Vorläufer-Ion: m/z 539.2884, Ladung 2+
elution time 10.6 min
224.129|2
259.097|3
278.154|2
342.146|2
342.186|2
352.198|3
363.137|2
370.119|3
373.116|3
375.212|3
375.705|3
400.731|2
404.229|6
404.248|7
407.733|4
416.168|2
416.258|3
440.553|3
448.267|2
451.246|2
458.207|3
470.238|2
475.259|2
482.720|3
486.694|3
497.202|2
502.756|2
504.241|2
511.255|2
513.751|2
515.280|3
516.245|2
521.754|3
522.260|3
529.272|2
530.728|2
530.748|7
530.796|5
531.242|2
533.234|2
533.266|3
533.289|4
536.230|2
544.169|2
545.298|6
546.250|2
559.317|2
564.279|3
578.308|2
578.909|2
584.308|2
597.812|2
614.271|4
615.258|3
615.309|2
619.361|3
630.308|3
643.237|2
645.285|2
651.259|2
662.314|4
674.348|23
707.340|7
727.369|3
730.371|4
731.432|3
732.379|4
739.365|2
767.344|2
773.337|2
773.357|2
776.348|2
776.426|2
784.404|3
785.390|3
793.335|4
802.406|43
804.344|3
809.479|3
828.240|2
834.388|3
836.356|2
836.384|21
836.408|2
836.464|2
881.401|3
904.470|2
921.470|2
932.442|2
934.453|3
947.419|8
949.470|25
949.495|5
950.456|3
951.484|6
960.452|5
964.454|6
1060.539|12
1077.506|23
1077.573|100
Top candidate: KFQEEQIR (prob. 0.95)
Precursor mass error: +0.7 ppm | Bonds covered: 5 of 7 | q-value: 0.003 | Protein: Trichohyalin (Tchh, A0A0B4J1F9) | Protein's organism: Mus musculus | Order not shown by the fragments: Q6-R8
Matched peaks:
1077.573 parent
802.406 y6
949.470 y7
674.348 y5
404.229 b3
545.298 y4
662.314 b5
785.390 y6-NH3
784.404 y6-H2O
416.258 y3
533.266 b4
932.442 y7-NH3
773.337 b6-NH3
645.285 b5-NH3
516.245 b4-NH3

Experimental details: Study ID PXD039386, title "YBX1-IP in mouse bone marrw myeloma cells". The material is from Mus musculus. Cell lysis, YBX1 immunoprecipitation, SDS-PAGE, in-gel reduction (DTT), alkylation (iodoacetamide) and trypsin digestion, peptide extraction with acetonitrile/formic acid; LC-MS/MS on Q Exactive HF. Conditions of this sample: material: bone marrow myeloma cells; treatment: immunoprecipitation with anti-YBX1 antibody; extract: YBX1 immunoprecipitate, in-gel trypsin digest. enzyme=trypsin. Precursors were fragmented using CID; instrument: Q Exactive HF.